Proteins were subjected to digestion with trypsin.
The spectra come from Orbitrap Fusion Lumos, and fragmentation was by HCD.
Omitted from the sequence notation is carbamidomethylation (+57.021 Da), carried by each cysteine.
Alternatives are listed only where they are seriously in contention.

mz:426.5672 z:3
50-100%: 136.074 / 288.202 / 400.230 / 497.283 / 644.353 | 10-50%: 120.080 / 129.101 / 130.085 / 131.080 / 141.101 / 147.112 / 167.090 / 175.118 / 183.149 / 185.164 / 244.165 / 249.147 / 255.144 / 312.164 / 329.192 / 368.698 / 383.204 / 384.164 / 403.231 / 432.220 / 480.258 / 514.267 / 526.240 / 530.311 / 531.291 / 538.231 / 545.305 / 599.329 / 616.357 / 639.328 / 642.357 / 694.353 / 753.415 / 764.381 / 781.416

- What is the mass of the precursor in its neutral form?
  First m/z − 1.00728, then × 3: 1276.680 Da.

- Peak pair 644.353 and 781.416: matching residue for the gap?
  The match is histidine (H): gap 137.063, residue mass 137.059.

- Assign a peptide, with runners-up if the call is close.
  RPLYNHPAGPR - firm, 99%

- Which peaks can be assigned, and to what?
  497.28 -> y5 | 136.07 -> imm(Y) | 644.35 -> b5 | 400.23 -> y4 | 175.12 -> y1 | 616.36 -> a5 | 753.42 -> a6 | 249.15 -> y5++ | 329.19 -> y3 | 312.16 -> y3-NH3 | 530.31 -> b4 | 255.14 -> y2-NH3 | 383.20 -> y4-NH3 | 480.26 -> y5-NH3 | 781.42 -> b6 | 764.38 -> b6-NH3

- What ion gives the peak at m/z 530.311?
  For m/z 530.311, the assignment is b4: the first 4 residues (RPLY), charge 1+.

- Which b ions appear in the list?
  b4, b5 and b6.

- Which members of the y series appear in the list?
  y1, y3, y4 and y5.

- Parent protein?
  Mitochondrial pyruvate carrier 2 (Mpc2, Q9D023), residues 29 to 39.